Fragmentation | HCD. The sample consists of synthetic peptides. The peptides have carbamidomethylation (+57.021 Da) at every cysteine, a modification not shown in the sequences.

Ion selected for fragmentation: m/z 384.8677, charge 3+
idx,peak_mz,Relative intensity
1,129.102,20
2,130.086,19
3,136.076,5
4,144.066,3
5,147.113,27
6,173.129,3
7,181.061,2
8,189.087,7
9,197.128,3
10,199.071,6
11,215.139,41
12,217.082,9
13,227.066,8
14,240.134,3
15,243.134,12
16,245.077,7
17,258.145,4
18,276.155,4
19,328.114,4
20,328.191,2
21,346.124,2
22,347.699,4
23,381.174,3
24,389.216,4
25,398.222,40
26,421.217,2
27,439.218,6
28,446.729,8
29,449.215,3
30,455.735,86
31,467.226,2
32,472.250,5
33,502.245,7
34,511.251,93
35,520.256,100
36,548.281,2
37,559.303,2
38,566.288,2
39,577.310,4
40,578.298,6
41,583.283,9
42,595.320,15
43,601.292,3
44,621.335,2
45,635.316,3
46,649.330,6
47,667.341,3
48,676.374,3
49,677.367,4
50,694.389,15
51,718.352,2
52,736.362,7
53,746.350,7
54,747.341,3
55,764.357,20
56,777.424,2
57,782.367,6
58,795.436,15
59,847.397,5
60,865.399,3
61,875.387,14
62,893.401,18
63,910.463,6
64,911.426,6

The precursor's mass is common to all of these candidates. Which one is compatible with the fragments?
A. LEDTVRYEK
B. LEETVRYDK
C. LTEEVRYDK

The answer is LEDTVRYEK, option A. Matched b and y ions per candidate: 12 for A, 5 for B and 3 for C.

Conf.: 99%
Peak labels:
147.113,y1
276.155,y2
439.218,y3
595.320,y4
694.389,y5
347.699,y5++
795.436,y6
398.222,y6++
910.463,y7
455.735,y7++
520.256,y8++
243.134,b2
129.102,y1-H2O
130.086,y1-NH3
258.145,y2-H2O
577.310,y4-H2O
578.298,y4-NH3
676.374,y5-H2O
677.367,y5-NH3
777.424,y6-H2O
389.216,y6-H2O++
446.729,y7-H2O++
511.251,y8-H2O++
215.139,a2
189.087,internal DT-CO
199.071,internal DT-H2O
217.082,internal DT
227.066,internal ED-H2O
245.077,internal ED
328.114,internal EDT-H2O
346.124,internal EDT
449.215,internal RYE
472.250,internal DTVR
548.281,internal VRYE
136.076,imm(Y)